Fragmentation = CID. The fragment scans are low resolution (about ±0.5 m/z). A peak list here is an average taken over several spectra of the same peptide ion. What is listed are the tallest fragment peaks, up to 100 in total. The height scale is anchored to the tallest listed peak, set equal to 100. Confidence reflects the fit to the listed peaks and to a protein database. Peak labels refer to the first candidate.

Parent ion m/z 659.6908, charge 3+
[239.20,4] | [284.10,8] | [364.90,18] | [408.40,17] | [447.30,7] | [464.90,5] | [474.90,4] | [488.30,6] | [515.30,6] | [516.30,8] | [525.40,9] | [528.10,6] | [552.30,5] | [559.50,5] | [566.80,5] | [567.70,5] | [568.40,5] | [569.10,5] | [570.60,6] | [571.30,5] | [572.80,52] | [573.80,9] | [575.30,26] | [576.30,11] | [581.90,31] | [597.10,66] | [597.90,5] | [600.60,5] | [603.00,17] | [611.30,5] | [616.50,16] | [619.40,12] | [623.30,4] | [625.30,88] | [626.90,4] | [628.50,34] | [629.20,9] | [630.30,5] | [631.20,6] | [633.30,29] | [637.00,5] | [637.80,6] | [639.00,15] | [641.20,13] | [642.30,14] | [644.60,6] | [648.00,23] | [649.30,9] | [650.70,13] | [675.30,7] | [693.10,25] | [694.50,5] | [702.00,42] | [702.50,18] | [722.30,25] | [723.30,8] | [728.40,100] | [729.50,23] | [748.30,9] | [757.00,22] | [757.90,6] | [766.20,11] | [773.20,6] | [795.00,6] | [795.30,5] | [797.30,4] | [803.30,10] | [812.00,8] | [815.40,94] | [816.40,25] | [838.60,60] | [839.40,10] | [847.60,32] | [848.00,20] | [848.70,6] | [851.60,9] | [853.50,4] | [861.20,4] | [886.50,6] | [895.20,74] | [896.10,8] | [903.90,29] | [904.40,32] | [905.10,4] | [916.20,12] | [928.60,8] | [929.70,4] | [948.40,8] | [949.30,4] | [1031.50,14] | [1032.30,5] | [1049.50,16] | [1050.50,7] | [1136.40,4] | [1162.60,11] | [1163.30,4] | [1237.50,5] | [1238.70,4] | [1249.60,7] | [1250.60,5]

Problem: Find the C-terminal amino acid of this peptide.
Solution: Lysine, symbol K.

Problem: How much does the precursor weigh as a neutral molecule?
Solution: That works out to 1976.051 Da: (m/z − 1.00728) × 3.

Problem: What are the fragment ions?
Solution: y5 (631.20); y6 (728.40); y6++ (364.90); y7 (815.40); y7++ (408.40); y8 (928.60); y8++ (464.90); y9++ (515.30); y11++ (628.50); y12++ (702.00); y13++ (766.20); y14++ (847.60); y15++ (904.40); b3 (284.10); b4 (447.30); b5 (575.30); b6 (722.30); b8 (948.40); b8++ (474.90); b9 (1049.50); b9++ (525.40); b10 (1162.60); b10++ (581.90); b11 (1249.60); b11++ (625.30); b14++ (795.00); b15++ (851.60); b16++ (916.20); y11-H2O++ (619.40); y13-H2O++ (757.00); y14-H2O++ (838.60); b9-H2O (1031.50); b10-H2O++ (572.80); b11-H2O++ (616.50); b5 M+1 (576.30); b6 M+1 (723.30); y6 M+1 (729.50); y7 M+1 (816.40); y8 M+1 (929.70); b8 M+1 (949.30); b9-H2O M+1 (1032.30); b9 M+1 (1050.50); b11 M+1 (1250.60)

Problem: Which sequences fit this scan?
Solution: AVIYQFPETLSPEILEK [99%]

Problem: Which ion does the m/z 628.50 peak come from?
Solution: The signal at m/z 628.50 corresponds to y11++, namely the last 11 residues (PETLSPEILEK), charge 2+.

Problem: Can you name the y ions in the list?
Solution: y5, y6, y7, y8, y9, y11, y12, y13, y14 and y15.

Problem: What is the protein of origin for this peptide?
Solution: P25 protein (obr1, P30821), residues 36 to 52.

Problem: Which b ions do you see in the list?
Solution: b3, b4, b5, b6, b8, b9, b10, b11, b14, b15 and b16.